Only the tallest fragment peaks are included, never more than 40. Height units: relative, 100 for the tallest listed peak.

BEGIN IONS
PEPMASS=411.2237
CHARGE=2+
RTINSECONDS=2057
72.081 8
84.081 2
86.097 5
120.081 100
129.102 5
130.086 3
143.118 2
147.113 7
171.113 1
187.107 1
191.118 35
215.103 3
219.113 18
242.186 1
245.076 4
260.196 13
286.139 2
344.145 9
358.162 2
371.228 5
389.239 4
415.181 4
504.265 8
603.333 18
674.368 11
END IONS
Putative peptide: FAVDELK
Assignment confidence: uncertain
Other contenders: FAVDEIK, uncertain
Mass alone cannot separate the I and L versions.
Measured neutral mass: 820.433 Da
Peak assignments (first sequence): 147.113 y1, 260.196 y2, 389.239 y3, 504.265 y4, 603.333 y5, 674.368 y6, 219.113 b2, 129.102 y1-H2O, 130.086 y1-NH3, 242.186 y2-H2O, 371.228 y3-H2O, 191.118 a2, 143.118 int(AV-CO), 171.113 int(AV), 187.107 int(VD-CO), 215.103 int(VD), 245.076 int(DE), 286.139 int(AVD), 344.145 int(VDE), 358.162 int(DEL), 415.181 int(AVDE), 72.081 immonium V, 84.081 immonium K-NH3, 86.097 immonium L/I, 120.081 immonium F

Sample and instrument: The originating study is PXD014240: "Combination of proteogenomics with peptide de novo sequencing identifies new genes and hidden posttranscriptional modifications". The sample material stems from Sordaria macrospora. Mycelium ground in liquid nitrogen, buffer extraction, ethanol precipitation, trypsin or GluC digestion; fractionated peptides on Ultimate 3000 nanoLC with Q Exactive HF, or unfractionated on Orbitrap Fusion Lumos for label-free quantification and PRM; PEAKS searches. Experimental condition: strain: R19027 (wild type); genotype: wild type; genome: PRJNA391581; material: mycelium; time: 7 days; medium: BMM liquid medium; method: trypsin digestion, pH 8. Protein digestion was performed with trypsin.